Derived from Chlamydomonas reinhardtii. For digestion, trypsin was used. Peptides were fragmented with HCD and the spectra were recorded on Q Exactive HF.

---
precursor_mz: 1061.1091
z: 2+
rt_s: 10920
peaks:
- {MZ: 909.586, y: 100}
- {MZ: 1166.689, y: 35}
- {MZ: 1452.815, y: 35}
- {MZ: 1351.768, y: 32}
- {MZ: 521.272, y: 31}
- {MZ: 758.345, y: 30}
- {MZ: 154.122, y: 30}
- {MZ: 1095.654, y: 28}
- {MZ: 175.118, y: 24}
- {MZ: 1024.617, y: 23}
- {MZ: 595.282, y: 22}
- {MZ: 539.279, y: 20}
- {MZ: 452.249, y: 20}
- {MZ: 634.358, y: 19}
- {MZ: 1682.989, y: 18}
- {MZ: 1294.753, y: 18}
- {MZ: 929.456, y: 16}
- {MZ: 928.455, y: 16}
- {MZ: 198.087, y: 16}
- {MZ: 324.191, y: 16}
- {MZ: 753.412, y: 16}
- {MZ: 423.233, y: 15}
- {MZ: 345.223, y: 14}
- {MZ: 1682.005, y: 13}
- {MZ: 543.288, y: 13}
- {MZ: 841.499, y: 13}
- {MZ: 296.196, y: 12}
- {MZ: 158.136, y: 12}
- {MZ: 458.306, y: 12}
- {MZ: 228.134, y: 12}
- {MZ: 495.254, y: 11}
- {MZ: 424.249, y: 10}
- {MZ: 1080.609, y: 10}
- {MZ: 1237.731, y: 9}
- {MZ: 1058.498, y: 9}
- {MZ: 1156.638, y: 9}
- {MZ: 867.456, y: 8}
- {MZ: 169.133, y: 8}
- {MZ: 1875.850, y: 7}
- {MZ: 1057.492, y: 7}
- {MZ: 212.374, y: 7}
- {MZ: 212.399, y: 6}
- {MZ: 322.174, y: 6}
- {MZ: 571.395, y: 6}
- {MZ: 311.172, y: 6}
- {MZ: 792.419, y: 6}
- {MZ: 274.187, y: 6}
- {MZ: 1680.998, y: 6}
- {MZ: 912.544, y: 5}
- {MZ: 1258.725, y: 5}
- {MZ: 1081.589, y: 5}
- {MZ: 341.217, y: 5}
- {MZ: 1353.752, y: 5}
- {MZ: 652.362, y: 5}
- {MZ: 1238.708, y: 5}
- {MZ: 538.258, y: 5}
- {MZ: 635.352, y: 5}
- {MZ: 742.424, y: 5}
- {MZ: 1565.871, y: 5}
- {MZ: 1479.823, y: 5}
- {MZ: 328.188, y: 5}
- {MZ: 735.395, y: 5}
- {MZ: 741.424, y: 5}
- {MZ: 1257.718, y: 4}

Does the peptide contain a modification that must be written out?
No modification to report.

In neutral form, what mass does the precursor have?
2120.204 Da; that is (m/z − 1.00728) times 2.

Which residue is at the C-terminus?
R (arginine).

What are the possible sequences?
QLVQSLTGGAAADPQLLLAVR, 99%

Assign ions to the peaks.
175.118 is y1; 228.134 is internal VQ; 274.187 is y2; 324.191 is b3-NH3; 341.217 is b3; 345.223 is y3; 452.249 is b4-NH3; 458.306 is y4; 539.279 is b5-NH3; 571.395 is y5; 652.362 is b6-NH3; 753.412 is b7-NH3; 867.456 is b9-NH3; 909.586 is y8; 1024.617 is y9; 1095.654 is y10; 1166.689 is y11; 1237.731 is y12; 1294.753 is y13; 1351.768 is y14; 1452.815 is y15

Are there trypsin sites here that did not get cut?
No site was missed.